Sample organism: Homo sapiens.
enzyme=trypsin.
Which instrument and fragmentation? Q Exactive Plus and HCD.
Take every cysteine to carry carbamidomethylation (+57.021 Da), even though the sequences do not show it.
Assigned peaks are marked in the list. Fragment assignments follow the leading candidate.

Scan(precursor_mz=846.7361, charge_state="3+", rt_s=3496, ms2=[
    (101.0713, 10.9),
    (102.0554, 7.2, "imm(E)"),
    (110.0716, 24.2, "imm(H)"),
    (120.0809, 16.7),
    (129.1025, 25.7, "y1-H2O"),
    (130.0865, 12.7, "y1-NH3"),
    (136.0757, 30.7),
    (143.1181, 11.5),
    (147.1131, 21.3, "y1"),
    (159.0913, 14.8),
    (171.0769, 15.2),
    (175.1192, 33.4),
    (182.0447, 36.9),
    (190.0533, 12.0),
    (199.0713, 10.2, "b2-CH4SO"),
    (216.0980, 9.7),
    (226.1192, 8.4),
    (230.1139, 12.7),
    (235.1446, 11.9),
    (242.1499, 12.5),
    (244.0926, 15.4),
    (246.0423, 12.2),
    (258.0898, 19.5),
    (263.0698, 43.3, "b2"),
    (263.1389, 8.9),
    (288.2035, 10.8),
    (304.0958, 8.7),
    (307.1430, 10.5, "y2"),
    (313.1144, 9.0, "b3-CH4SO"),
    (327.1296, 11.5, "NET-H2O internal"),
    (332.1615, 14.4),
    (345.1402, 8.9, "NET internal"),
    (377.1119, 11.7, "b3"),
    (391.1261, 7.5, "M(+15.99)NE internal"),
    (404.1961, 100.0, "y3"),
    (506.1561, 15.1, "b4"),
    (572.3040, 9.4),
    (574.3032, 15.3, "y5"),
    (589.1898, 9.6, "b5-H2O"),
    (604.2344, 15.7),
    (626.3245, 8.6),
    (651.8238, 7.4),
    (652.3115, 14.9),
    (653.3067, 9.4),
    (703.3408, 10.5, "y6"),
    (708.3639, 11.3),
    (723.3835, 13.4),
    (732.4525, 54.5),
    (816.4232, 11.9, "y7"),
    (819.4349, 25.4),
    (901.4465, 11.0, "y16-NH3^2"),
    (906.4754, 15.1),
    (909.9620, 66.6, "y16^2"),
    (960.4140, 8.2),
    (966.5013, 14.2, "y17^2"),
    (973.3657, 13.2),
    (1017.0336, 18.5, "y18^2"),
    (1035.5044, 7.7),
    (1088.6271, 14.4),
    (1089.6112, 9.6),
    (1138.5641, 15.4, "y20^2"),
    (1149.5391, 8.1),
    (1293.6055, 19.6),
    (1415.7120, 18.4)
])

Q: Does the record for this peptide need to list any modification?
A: Yes, oxidation on M2.

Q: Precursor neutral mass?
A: 2537.186 Da; that is (m/z − 1.00728) times 3.

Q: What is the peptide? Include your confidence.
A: DM(+15.99)NETLPGERPDTIHLEGLPCK, very high

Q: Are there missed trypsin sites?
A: No site was missed.

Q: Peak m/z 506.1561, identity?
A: At m/z 506.1561: b4, corresponding to the first 4 residues (DMNE), charge 1+.